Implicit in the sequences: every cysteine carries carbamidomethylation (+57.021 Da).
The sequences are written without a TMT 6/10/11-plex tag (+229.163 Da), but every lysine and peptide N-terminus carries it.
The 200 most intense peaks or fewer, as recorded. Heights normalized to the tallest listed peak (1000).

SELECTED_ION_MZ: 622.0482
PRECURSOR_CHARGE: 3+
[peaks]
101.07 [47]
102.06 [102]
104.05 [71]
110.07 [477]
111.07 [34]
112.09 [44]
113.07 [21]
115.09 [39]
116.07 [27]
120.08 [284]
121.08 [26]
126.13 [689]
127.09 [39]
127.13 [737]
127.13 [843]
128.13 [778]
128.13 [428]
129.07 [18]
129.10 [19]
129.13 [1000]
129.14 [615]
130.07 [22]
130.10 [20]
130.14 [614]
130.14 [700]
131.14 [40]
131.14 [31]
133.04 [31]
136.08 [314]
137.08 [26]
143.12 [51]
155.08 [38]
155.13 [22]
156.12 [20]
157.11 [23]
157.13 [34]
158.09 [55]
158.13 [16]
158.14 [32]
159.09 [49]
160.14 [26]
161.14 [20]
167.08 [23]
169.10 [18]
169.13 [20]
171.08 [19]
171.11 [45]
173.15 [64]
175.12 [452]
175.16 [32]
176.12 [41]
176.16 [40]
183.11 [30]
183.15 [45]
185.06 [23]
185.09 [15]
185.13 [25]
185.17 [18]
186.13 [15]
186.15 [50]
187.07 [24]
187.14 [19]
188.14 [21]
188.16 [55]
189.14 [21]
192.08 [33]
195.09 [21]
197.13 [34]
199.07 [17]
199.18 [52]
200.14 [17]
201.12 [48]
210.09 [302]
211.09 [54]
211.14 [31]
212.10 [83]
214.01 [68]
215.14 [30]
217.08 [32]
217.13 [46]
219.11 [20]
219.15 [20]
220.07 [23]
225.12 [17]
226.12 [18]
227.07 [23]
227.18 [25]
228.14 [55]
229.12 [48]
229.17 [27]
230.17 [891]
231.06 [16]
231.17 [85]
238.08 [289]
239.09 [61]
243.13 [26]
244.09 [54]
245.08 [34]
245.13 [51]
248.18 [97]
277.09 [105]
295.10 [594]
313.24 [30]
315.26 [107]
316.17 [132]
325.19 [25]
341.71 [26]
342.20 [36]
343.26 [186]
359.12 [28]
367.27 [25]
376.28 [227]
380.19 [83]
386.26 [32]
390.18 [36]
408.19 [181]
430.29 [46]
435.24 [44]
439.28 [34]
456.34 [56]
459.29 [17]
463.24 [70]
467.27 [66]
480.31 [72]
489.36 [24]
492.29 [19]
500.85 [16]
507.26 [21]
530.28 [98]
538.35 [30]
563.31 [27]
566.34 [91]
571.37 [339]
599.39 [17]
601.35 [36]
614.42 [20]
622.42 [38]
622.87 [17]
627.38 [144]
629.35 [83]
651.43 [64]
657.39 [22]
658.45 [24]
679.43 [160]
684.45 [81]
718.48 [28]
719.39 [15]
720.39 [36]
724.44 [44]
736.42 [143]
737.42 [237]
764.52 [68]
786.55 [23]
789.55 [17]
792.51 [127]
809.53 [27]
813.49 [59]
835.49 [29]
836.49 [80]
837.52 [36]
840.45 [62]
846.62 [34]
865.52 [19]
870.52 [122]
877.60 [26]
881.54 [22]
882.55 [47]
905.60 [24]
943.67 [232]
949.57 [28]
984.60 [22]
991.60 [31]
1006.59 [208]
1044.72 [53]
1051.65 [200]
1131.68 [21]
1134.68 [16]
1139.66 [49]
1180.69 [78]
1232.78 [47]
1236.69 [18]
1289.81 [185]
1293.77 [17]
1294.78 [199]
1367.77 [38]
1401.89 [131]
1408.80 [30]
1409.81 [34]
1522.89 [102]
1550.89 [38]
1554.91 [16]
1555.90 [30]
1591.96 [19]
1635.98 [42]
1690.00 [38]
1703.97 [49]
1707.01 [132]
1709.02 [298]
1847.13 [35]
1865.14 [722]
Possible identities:
#1 LLDIEGLYSKVR | very strong
Modified residues: only the fixed ones
Elemental formula: C80[13C]8H148N18[15N]2O23
Theoretical neutral mass: 1863.1235 Da
Intensity explained: 48%
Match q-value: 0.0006
From protein: Nuclear pore complex protein Nup205 (NUP205, Q92621)
Residues: 1979-1990
Taxon: Homo sapiens
Residues the ladder does not order: S9-V11
Assignments: y_1 = 175.12, y_4 = 718.48, y_5 = 881.54, y_7 = 1051.65, y_8 = 1180.69, y_9 = 1293.77, y_10 = 1408.80, b_1 = 343.26, b_2 = 456.34, b_3 = 571.37, b_4 = 684.45, b_5 = 813.49, b_6 = 870.52, y_1-18 = 157.11, y_1-17 = 158.09, y_3-17 = 614.42, a_1 = 315.26, imm. E = 102.06, imm. R-17 = 112.09, imm. Y = 136.08, cleaved tag = 230.17, reporter ion = 126.13, reporter ion = 127.13, reporter ion = 127.13, reporter ion = 128.13, reporter ion = 128.13, reporter ion = 129.13, reporter ion = 129.14, reporter ion = 130.14, reporter ion = 130.14, reporter ion = 131.14, reporter ion = 131.14, imm. Y M+1 = 137.08, y_1 M+1 = 176.12, cleaved tag M+1 = 231.17, y_10 M+1 = 1409.81

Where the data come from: The sample was sourced from Homo sapiens. Proteins were digested with trypsin. MS used: Q Exactive HF-X. These are deconvoluted peaks, so an ion of higher charge, the precursor included, can appear at its 1+ m/z.